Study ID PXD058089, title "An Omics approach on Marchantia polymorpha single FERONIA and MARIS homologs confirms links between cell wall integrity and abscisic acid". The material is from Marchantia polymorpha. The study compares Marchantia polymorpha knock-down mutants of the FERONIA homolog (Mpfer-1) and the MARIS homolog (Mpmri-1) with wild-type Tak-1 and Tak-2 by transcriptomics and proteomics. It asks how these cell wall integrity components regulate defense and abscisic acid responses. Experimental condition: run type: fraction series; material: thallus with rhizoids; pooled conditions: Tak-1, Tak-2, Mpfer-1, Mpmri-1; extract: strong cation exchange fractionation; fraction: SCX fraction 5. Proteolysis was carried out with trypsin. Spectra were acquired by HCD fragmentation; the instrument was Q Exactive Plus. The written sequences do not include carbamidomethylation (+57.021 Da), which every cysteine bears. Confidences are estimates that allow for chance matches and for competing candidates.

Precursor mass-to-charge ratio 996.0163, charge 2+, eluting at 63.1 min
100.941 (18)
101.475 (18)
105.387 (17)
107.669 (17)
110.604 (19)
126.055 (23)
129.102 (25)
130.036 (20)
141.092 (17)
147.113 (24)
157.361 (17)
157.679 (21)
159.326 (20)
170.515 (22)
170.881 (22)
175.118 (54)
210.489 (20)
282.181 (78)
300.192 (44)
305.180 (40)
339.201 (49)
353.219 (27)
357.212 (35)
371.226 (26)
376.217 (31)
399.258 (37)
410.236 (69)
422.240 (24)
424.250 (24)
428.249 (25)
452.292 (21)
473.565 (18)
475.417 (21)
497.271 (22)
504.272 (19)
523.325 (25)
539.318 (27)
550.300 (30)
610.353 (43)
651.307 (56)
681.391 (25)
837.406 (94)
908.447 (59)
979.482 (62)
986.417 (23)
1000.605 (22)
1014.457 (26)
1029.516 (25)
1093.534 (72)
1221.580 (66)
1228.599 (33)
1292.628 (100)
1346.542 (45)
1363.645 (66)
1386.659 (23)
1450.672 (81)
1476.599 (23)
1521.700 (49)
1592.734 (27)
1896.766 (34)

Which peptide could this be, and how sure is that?
LSVVAASAAQNAASVM[+15.9949]QAGTK (confidence 0.99)

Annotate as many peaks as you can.
ion	m/z
y1	147.113
y3	305.180
y4	376.217
y5	504.272
y6	651.307
y8	837.406
y9	908.447
y10	979.482
y11	1093.534
y12	1221.580
y13	1292.628
y14	1363.645
y15	1450.672
y16	1521.700
y17	1592.734
b3	300.192
b4	399.258
y1-H2O	129.102
b3-H2O	282.181
b5-H2O	452.292
b6-H2O	523.325
b7-H2O	610.353
b8-H2O	681.391
int(SVVA)	357.212